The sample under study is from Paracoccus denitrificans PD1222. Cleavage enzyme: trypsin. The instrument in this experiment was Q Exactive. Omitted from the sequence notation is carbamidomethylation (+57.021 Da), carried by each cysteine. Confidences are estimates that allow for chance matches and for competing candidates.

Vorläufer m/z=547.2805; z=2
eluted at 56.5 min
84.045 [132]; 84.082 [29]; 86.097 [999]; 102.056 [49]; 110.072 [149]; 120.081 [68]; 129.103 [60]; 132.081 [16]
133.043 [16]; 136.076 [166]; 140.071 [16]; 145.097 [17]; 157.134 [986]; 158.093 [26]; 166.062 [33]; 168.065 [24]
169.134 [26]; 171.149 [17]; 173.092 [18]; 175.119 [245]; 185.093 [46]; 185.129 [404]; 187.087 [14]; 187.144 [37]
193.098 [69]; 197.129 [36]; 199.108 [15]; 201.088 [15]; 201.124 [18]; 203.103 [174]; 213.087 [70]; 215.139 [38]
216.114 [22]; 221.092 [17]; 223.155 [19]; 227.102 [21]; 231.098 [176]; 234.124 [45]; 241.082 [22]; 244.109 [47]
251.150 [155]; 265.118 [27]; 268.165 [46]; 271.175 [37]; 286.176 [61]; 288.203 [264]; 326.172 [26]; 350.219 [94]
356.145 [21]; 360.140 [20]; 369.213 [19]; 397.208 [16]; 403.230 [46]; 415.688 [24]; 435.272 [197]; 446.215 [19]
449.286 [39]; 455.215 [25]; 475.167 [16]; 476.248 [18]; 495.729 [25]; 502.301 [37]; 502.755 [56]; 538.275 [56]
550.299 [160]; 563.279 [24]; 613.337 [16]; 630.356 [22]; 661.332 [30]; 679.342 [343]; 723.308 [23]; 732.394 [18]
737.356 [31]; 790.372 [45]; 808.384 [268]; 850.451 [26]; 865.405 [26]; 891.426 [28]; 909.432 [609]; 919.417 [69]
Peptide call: ALTEEDFIR, probability 0.99
Monoisotopic mass: 1092.5451 Da; Mass error: +1.2 ppm; Share of listed intensity explained: 77%; Organism: Paracoccus denitrificans; Observed mass: 1092.546 Da; Order not fixed by the main ion series: A1-L2
Fragment annotation: {"84.045": "immonium E-H2O", "86.097": "immonium L/I", "102.056": "immonium E", "120.081": "immonium F", "157.134": "a2", "158.093": "y1-NH3", "175.119": "y1", "185.129": "b2", "187.144": "internal-LT-CO", "197.129": "internal-LT-H2O", "203.103": "internal-TE-CO", "213.087": "internal-TE-H2O", "215.139": "internal-LT", "231.098": "internal-TE", "268.165": "b3-H2O", "271.175": "y2-NH3", "286.176": "b3", "288.203": "y2", "360.140": "internal-TEE", "397.208": "b4-H2O", "435.272": "y3", "446.215": "y7-H2O^2", "455.215": "y7^2", "475.167": "internal-TEED", "502.755": "y8-H2O^2", "538.275": "parent-H2O^2", "550.299": "y4", "661.332": "y5-H2O", "679.342": "y5", "790.372": "y6-H2O", "808.384": "y6", "891.426": "y7-H2O", "909.432": "y7"}